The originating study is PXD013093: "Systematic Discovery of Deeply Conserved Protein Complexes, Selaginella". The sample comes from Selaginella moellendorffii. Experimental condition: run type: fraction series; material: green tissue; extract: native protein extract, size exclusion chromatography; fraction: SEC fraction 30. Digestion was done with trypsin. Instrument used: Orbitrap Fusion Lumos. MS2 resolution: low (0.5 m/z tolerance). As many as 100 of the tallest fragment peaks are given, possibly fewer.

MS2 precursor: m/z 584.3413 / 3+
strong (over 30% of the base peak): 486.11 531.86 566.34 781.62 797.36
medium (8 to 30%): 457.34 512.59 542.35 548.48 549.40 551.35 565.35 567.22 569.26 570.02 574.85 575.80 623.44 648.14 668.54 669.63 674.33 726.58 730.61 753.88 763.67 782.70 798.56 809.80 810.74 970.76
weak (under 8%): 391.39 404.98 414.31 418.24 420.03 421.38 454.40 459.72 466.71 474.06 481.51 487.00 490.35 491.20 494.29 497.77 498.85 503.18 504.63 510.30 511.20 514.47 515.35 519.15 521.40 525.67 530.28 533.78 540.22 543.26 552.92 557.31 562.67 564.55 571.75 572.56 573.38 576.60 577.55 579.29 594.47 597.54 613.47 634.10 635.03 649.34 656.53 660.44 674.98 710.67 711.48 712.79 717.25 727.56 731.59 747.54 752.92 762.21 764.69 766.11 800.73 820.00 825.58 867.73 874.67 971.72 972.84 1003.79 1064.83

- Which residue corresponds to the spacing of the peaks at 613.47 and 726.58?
  Delta = 113.11; match: leucine or isoleucine (L/I) (residue mass 113.08).

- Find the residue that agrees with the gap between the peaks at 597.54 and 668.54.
  The gap comes to 71.00. The residue that fits is alanine (A), residue mass 71.04.

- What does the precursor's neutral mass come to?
  (m/z − 1.00728) × 3 = 1750.002 Da.

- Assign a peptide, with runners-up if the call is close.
  ASPEVLALPFIRPLLD
Posterior probability: 0.99

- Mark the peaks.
  457.34 -> y4; 486.11 -> y8²⁺; 542.35 -> y9²⁺; 570.02 -> b11²⁺; 597.54 -> b6; 613.47 -> y5; 648.14 -> b12²⁺; 668.54 -> b7; 669.63 -> b7 iso1; 726.58 -> y6; 727.56 -> y6 iso1; 781.62 -> b8; 782.70 -> b8 iso1; 797.36 -> y14²⁺; 809.80 -> b15²⁺; 970.76 -> y8; 971.72 -> y8 iso1